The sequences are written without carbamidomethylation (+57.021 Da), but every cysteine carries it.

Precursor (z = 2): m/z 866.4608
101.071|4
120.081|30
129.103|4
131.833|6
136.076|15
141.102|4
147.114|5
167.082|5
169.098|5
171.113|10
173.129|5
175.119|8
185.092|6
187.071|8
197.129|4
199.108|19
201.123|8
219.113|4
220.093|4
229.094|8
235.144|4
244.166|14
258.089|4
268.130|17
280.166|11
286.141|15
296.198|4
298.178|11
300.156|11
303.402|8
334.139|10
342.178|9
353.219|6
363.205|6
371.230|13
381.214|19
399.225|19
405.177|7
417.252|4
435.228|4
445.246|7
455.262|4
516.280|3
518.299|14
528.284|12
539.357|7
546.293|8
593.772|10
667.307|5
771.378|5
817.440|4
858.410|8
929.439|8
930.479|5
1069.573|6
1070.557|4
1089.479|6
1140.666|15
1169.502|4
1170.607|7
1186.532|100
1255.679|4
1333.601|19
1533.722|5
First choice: EGIYVTGFYYPVVPK, 55%; else EGIVYTGFYYPVVPK, 10%; else anything else, 35%
These differ by one swap of neighbours.
Assigned peaks for the leading candidate:
120.081,imm. F
136.076,imm. Y
244.166,y2
300.156,b3
187.071,b2
539.357,y5
1170.607,y10
1069.573,y9
147.114,y1
129.103,y1-H2O

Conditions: The protease used was trypsin. Acquired with HCD fragmentation.